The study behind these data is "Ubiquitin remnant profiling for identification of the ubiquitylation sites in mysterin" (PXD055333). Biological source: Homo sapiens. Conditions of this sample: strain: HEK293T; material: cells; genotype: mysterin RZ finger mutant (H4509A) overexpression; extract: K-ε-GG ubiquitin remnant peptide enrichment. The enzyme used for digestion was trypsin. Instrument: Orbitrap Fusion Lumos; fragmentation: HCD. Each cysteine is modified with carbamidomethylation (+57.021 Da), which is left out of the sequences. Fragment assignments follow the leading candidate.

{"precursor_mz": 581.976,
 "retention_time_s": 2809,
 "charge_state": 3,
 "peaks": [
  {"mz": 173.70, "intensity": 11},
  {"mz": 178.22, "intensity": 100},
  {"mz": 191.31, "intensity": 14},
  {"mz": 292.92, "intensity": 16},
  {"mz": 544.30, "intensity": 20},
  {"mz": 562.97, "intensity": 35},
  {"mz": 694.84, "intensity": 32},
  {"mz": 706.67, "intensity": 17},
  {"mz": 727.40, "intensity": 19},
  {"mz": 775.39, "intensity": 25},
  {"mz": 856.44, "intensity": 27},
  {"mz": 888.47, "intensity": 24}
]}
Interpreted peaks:
| m/z | ion |
|---|---|
| 775.39 | y(6) |
| 888.47 | y(7) +L |
| 694.84 | y(11)^2+ |
| 727.40 | b(5) |
| 856.44 | b(6) +E |
Top hit: K(+114.04)LEELELDEQQKK
Reliability: highly likely
PTMs: a diglycine remnant of ubiquitin on K1 | Elemental formula: C74H126N20O28 | Bonds covered: 4 of 12 | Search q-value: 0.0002 | Protein: Dual specificity mitogen-activated protein kinase kinase 2 (MAP2K2, P36507) | Stretches of unproven order: K1-L2, E3-L5, D8-K13